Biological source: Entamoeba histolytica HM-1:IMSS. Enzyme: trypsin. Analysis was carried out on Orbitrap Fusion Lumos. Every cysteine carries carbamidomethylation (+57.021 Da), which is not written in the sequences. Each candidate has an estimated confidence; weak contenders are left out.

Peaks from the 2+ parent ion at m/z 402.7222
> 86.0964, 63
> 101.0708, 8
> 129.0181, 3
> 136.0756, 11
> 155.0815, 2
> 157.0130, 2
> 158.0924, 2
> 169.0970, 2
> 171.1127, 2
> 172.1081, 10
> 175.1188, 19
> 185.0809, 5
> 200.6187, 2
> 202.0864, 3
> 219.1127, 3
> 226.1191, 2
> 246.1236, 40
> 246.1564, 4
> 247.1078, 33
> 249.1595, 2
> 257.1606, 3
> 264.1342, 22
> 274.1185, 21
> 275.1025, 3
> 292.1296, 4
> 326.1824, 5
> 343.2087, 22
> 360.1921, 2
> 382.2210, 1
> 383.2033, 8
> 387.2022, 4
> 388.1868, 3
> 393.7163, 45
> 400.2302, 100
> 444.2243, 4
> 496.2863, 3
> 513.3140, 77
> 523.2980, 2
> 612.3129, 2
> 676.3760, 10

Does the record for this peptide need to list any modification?
The answer is no.

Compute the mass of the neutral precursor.
Subtract 1.00728 from the m/z and multiply the result by 2: 803.430 Da.

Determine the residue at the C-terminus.
R, that is, arginine.

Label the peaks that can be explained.
175.1188 → y(1) +R
246.1564 → y(2) +A
343.2087 → y(3) +P
400.2302 → y(4) +G
200.6187 → y(4)++
513.3140 → y(5) +L
257.1606 → y(5)++
676.3760 → y(6) +Y
292.1296 → b(2) +QY
158.0924 → y(1)-NH3
326.1824 → y(3)-NH3
382.2210 → y(4)-H2O
383.2033 → y(4)-NH3
496.2863 → y(5)-NH3
274.1185 → b(2)-H2O
275.1025 → b(2)-NH3
387.2022 → b(3)-H2O
388.1868 → b(3)-NH3
444.2243 → b(4)-H2O
612.3129 → b(6)-H2O
101.0708 → a(1)
264.1342 → a(2)
393.7163 → prec-H2O++
155.0815 → internal GP
169.0970 → internal PA
171.1127 → internal LG
226.1191 → internal GPA
86.0964 → imm L/I
136.0756 → imm Y

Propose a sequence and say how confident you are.
QYLGPAR (0.99)

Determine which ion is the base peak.
Assignment for m/z 400.2302: y(4), i.e. the last 4 residues (GPAR), charge 1+.

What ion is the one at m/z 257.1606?
Assignment for m/z 257.1606: y(5)++, i.e. the last 5 residues (LGPAR), charge 2+.